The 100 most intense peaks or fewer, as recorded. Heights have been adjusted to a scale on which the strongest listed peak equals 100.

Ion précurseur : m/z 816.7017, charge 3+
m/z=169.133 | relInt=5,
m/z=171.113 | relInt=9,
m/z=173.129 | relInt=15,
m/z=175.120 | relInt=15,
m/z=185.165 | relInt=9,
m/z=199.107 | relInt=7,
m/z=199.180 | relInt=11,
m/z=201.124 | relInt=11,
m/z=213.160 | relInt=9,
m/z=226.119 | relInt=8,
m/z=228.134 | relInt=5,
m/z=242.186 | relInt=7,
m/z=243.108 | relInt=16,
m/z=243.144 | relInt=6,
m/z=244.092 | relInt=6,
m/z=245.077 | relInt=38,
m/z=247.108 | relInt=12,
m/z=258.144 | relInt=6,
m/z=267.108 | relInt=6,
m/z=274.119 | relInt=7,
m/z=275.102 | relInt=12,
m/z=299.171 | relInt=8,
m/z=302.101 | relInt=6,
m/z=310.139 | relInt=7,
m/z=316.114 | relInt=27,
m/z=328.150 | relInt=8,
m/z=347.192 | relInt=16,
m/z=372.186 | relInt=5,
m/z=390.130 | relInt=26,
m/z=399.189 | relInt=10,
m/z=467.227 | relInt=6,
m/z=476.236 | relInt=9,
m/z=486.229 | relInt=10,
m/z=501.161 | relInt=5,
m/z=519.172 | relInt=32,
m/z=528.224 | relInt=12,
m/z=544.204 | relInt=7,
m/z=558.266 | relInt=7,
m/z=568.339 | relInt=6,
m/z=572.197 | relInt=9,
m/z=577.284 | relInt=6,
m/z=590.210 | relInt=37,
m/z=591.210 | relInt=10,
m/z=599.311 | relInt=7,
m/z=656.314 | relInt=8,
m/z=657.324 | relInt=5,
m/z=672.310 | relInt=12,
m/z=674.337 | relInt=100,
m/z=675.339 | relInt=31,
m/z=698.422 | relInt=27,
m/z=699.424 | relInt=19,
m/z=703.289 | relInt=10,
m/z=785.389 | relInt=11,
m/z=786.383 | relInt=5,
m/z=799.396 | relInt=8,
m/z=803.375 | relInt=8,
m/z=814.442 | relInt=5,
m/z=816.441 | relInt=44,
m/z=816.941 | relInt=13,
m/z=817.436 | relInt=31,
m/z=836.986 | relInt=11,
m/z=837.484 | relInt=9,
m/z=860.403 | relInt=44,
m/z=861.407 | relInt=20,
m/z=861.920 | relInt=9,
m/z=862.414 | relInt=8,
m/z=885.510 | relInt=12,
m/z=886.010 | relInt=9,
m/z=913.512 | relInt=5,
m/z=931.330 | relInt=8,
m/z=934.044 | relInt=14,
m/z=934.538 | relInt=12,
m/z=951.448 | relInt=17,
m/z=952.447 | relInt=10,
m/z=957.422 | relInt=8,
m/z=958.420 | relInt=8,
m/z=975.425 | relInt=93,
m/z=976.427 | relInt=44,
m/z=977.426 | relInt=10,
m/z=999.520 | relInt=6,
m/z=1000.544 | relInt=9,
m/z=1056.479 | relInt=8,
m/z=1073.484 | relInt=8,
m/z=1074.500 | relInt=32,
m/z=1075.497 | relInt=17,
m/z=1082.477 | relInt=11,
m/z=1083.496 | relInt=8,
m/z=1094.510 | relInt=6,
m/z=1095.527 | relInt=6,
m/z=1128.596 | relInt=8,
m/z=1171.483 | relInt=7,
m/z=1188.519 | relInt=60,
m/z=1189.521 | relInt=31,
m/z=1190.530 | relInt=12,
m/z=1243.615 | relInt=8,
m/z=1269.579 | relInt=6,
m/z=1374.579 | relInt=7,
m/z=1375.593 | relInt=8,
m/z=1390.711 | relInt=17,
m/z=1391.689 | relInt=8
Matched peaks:
int. PT-CO: 171.113
int. PT: 199.107
int. LN: 228.134
int. NK: 243.144
int. QD: 244.092
int. DE: 245.077
a2: 247.108
y2-H2O: 258.144
b2: 275.102
int. ALN: 299.171
int. DGE: 302.101
int. EPT-H2O: 310.139
int. DEA: 316.114
int. EPT: 328.150
y3: 347.192
int. KQD: 372.186
b3: 390.130
int. PTEA: 399.189
y4: 476.236
int. NKQD: 486.229
b4-H2O: 501.161
b4: 519.172
int. KQDW: 558.266
b5-H2O: 572.197
y5: 577.284
b5: 590.210
b5+i: 591.210
y6: 674.337
y6+i: 675.339
b6: 703.289
y7: 803.375
y8: 860.403
y8+i: 861.407
y8+2i: 862.414
y9-H2O: 957.422
y9-H2O+i: 958.420
y9: 975.425
y9+i: 976.427
y9+2i: 977.426
b9: 1073.484
y10: 1074.500
y10+i: 1075.497
b10-NH3: 1171.483
b10: 1188.519
b10+i: 1189.521
b10+2i: 1190.530
b11: 1374.579
y12: 1375.593
Likeliest peptide: [-17.0265]-QYDEALNKQDWVDGEPTEAEK
Probability: 0.99
Molecular formula: C106H154N26O41 | Monoisotopic mass: 2447.0765 Da | Precursor error: +2.8 ppm | Explained intensity: 62% | Protein: DNA-dependent protein kinase catalytic subunit (PRKDC, P78527) | Protein's organism: Homo sapiens | Measured neutral mass: 2447.083 Da | Stretches of unproven order: Q1-Y2, N7-Q9, A19-K21

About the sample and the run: The material is from Homo sapiens. Conditions of this sample: material: cell line; strain: JHOS4. Digestion protease: trypsin. Fragmentation by HCD.